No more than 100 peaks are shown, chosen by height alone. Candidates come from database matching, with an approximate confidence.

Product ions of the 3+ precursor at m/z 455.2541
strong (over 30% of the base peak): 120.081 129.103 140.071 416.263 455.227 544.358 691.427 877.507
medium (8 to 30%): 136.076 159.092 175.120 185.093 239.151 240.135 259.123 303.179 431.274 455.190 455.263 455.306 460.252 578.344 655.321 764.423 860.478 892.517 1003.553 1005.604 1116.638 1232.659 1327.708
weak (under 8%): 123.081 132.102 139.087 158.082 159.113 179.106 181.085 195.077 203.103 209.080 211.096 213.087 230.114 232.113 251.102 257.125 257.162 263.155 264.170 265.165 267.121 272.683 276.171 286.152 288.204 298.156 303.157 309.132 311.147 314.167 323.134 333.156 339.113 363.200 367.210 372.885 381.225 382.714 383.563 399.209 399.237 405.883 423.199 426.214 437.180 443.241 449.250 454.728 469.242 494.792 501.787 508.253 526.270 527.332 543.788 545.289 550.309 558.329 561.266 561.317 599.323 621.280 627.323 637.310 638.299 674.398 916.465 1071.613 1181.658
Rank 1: ETQKWFKQRL
Confidence: near certain
Mods: none
Chemical formula: C63H98N18O16
Error: -0.3 ppm
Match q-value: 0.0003
Source protein: Homeodomain-only protein (HOPX, Q9BPY8)
Protein positions: 46-55
Species: Homo sapiens
Peak identities: 877.507 y6; 691.427 y5; 544.358 y4; 416.263 y3; 120.081 imm(F); 1005.604 y7; 159.092 imm(W); 1116.638 y8-NH3; 1232.659 b9; 860.478 y6-NH3; 655.321 b5-H2O; 213.087 b2-H2O; 230.114 int TQ; 399.237 y3-NH3; 288.204 y2; 203.103 a2; 527.332 y4-NH3; 449.250 parent-H2O 3+; 443.241 int QKW; 674.398 y5-NH3; 276.171 int FK; 132.102 y1; 272.683 y4 2+; 264.170 y4-NH3 2+; 494.792 y7-NH3 2+; 469.242 b4-H2O; 257.162 int QK

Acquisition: Sample species: Homo sapiens. Experimental condition: material: lung tumor tissue; clinical group: non-small cell lung carcinoma; extract: MHC class I immunoprecipitation (W6/32), eluted peptides. Digestion protocol: none (no protease). Measurements were performed with orbitrap as the instrument.